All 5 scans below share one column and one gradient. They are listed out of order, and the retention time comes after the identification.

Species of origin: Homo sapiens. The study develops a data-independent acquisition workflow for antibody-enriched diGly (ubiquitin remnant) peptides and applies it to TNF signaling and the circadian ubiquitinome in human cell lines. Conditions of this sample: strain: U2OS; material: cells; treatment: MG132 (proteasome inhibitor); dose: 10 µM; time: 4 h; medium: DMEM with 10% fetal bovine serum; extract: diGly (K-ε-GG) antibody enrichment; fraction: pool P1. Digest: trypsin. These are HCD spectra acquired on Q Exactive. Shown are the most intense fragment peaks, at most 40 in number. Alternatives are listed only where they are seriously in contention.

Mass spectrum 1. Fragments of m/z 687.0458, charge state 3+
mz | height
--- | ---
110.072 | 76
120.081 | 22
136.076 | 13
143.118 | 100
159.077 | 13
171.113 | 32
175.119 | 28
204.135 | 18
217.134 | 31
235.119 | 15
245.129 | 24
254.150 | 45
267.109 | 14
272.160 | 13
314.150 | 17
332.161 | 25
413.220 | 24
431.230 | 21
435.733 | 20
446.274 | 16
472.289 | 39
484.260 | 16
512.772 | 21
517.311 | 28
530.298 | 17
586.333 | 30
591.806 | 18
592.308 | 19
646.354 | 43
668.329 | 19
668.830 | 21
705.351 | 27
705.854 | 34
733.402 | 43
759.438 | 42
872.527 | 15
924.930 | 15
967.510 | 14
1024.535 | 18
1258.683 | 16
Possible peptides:
* ASIPFSVVGSNQLIEAK(gg)GK (0.98)
What each peak is:
- imm F, 120.081
- b2, 159.077
- y2, 204.135
- b3-H2O, 254.150
- b3, 272.160
- internal-PFS-H2O, 314.150
- internal-PFS, 332.161
- internal-PFSV, 431.230
- y3, 446.274
- y4, 517.311
- internal-PFSVV, 530.298
- y5, 646.354
- y6, 759.438
- y7, 872.527
- y11, 1258.683
Retention time: 75.8 min

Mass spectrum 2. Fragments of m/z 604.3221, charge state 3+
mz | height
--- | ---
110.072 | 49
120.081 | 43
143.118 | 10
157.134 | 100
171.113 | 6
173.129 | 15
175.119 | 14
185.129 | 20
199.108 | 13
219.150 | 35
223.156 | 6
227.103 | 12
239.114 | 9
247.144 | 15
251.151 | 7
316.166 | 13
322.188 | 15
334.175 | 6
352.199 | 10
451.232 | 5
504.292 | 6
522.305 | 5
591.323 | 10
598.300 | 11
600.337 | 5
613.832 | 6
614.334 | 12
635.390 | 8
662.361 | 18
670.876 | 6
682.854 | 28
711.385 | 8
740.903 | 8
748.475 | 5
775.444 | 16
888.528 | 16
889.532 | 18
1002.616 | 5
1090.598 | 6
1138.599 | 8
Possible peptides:
* VFSIPEGQK(gg)LFEFR (0.99)
What each peak is:
- imm F, 120.081
- y1, 175.119
- a2, 219.150
- b2, 247.144
- b3-H2O, 316.166
- y2, 322.188
- b3, 334.175
- y3, 451.232
- y4, 598.300
- y10++, 682.854
- y5, 711.385
- y8, 1138.599
Retention time: 81.0 min

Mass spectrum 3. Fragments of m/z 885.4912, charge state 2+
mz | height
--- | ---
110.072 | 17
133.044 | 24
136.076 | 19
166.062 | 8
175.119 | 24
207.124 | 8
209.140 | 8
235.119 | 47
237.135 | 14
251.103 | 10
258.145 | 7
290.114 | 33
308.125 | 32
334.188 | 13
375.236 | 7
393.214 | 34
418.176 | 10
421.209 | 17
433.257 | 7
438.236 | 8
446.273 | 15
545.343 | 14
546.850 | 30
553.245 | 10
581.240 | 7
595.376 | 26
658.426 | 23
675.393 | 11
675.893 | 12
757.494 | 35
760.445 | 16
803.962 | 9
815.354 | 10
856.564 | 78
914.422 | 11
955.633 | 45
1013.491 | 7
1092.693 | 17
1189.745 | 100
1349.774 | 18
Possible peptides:
* YSGLC(cam)PHVVVLVATVR (0.99)
What each peak is:
- imm H, 110.072
- imm C(cam), 133.044
- imm Y, 136.076
- y1, 175.119
- internal-PH-CO, 207.124
- internal-HV-CO, 209.140
- internal-PH, 235.119
- internal-HV, 237.135
- b2, 251.103
- internal-SGL, 258.145
- b3-H2O, 290.114
- b3, 308.125
- internal-PHV, 334.188
- y3, 375.236
- a4, 393.214
- internal-SGLC(cam), 418.176
- b4, 421.209
- internal-PHVV, 433.257
- y4, 446.273
- y5, 545.343
- y10++, 546.850
- a5, 553.245
- b5, 581.240
- y11++, 595.376
- y6, 658.426
- y12++, 675.393
- y12++ M+1, 675.893
- y7, 757.494
- y14++, 760.445
- y15++, 803.962
- b7, 815.354
- y8, 856.564
- b8, 914.422
- y9, 955.633
- b9, 1013.491
- y10, 1092.693
- y11, 1189.745
- y12, 1349.774
Retention time: 77.5 min

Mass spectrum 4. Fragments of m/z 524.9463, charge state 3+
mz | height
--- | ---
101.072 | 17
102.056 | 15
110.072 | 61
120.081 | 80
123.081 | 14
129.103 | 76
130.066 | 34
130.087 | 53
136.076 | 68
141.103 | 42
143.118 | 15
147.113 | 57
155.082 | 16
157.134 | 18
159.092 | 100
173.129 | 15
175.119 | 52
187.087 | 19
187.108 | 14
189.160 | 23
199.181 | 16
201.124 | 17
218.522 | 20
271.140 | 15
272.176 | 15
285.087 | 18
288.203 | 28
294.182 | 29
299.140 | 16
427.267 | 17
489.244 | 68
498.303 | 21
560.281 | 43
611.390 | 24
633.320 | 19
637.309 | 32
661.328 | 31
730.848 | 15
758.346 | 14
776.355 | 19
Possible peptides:
* AK(gg)LAIWDTAGQER (0.90)
What each peak is:
- imm Q, 101.072
- imm E, 102.056
- imm W, 159.092
- y1, 175.119
- b3, 427.267
- y4, 489.244
- b4, 498.303
- y5, 560.281
- b5, 611.390
- y6, 661.328
- y7-H2O, 758.346
- y7, 776.355
Retention time: 58.5 min

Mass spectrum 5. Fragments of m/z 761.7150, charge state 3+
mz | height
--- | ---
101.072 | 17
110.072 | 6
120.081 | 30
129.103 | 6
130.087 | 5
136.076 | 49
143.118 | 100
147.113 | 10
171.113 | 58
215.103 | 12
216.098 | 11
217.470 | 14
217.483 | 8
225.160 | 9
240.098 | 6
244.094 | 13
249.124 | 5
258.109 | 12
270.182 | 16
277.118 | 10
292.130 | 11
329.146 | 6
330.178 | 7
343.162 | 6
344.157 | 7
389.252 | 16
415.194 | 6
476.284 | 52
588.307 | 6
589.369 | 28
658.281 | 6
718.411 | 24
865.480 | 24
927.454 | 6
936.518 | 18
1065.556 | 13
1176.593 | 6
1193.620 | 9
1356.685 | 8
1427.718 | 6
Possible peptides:
* GIVDQSQQAYQEAFEISK(gg)K (0.99)
What each peak is:
- imm Q, 101.072
- imm F, 120.081
- y1-H2O, 129.103
- y1-NH3, 130.087
- imm Y, 136.076
- a2, 143.118
- y1, 147.113
- b2, 171.113
- internal-VD, 215.103
- internal-QS, 216.098
- internal-QE-H2O, 240.098
- internal-DQ, 244.094
- internal-FE-CO, 249.124
- internal-QE, 258.109
- b3, 270.182
- internal-FE, 277.118
- internal-YQ, 292.130
- internal-QEA, 329.146
- internal-SK(gg), 330.178
- internal-VDQ, 343.162
- internal-QSQ, 344.157
- y2, 389.252
- internal-SQQA, 415.194
- y3, 476.284
- y9-H2O++, 588.307
- y4, 589.369
- y5, 718.411
- y6, 865.480
- b9, 927.454
- y7, 936.518
- y8, 1065.556
- y9-NH3, 1176.593
- y9, 1193.620
- y10, 1356.685
- y11, 1427.718
Retention time: 72.5 min